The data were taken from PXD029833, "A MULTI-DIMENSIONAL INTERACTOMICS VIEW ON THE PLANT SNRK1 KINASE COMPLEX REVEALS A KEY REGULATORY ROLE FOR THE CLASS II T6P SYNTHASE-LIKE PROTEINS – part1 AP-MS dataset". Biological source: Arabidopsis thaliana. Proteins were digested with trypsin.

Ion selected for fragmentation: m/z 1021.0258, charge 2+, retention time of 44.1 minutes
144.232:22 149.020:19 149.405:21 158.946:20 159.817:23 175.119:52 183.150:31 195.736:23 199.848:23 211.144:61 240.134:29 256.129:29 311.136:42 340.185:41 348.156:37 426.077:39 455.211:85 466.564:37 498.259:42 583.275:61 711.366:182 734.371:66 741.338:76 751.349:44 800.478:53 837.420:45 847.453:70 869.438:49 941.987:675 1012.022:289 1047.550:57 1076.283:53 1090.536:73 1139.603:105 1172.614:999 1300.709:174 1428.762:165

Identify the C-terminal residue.
It is arginine (R).

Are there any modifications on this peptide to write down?
No, none to report.

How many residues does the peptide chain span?
Residue count: 17.

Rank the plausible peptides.
GTPLEDQKPVEIWEMIR
Confidence: secure
Not ruled out: nothing close

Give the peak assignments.
175.119 y1
183.150 internal-PL-28
211.144 internal-PL
256.129 b3
340.185 internal-PLE
455.211 internal-PLED
498.259 b5
583.275 internal-PLEDQ
711.366 internal-PLEDQK
734.371 y5
741.338 b7
847.453 y6
869.438 b8
941.987 y15(2+)
1012.022 precursor-18(2+)
1047.550 b10-18
1172.614 y9
1300.709 y10
1428.762 y11

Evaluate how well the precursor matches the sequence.
The deviation from the calculated m/z of 1021.0248 is +1.0 ppm.